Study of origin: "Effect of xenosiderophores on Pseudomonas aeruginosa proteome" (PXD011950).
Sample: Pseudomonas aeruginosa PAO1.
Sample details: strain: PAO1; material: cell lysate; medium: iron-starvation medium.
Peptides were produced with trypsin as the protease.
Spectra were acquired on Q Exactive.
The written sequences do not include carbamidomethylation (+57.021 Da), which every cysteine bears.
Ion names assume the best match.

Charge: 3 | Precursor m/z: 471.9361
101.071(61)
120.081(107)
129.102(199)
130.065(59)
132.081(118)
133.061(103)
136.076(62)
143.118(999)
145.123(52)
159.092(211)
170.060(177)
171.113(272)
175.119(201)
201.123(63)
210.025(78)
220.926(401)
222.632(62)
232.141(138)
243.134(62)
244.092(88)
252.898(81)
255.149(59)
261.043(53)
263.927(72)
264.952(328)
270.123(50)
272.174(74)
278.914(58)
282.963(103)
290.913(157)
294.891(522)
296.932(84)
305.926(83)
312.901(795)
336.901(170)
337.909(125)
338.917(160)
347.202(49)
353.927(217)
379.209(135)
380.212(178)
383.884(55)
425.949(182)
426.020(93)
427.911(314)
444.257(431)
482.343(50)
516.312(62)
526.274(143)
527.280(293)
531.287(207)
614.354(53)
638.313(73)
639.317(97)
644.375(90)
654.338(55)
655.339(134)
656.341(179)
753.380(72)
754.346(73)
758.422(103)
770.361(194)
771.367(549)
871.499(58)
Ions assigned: 175.12 is y1 +R | 347.20 is y3 +TA | 444.26 is y4 +P | 222.63 is y4(2+) | 531.29 is y5 +S | 644.38 is y6 +L | 758.42 is y7 +N | 871.50 is y8 +L | 614.35 is y11(2+) +LDK | 526.27 is b4-17 | 753.38 is b6-17 | 272.17 is a2 | 159.09 is immonium W
Top hit: WLDKLNLSPTAR [90%]
Modifications: none; Chemical formula: C64H104N18O18; Matched intensity: 17%; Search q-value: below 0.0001; Protein: Tryptophan 2-monooxygenase (PA0421, Q9I692); Protein positions: 166-177; Species: Pseudomonas aeruginosa